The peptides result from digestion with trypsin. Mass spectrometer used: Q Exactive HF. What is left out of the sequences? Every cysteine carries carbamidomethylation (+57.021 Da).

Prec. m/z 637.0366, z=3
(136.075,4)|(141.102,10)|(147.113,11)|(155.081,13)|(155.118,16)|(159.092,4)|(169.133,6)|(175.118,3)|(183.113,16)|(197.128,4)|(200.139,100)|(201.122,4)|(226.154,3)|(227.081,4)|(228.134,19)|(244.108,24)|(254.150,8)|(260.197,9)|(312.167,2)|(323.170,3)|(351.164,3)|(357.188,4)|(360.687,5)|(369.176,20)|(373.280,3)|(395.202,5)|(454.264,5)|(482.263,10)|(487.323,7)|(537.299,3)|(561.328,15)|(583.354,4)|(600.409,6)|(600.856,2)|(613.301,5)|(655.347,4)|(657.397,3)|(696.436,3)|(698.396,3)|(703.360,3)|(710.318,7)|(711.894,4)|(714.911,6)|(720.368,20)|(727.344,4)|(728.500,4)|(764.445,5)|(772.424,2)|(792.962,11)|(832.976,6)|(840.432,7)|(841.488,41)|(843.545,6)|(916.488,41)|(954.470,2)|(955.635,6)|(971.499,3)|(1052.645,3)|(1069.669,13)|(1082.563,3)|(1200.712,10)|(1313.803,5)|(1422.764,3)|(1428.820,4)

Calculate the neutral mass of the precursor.
Applying (m/z − 1.00728) × 3 yields 1908.088 Da.

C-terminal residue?
K, lysine.

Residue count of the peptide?
17 residues in total.

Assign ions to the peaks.
147.113 [y1+], 260.197 [y2+], 373.280 [y3+], 487.323 [y4+], 600.409 [y5+], 728.500 [y6+], 955.635 [y8+], 1069.669 [y9+], 1200.712 [y10+], 600.856 [y10++], 1313.803 [y11+], 657.397 [y11++], 1428.820 [y12+], 714.911 [y12++], 764.445 [y13++], 792.962 [y14++], 841.488 [y15++], 561.328 [y15+++], 228.134 [b2+], 840.432 [b8+], 954.470 [b9+], 655.347 [b12++], 1422.764 [b13+], 711.894 [b13++], 1052.645 [y9-NH3+], 832.976 [y15-NH3++], 200.139 [a2+], 155.081 [int. PG], 254.150 [int. PGV], 369.176 [int. PGVD], 482.263 [int. PGVDL], 613.301 [int. PGVDLM]

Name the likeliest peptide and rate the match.
NIPGVDLMNINKINLLK - 99%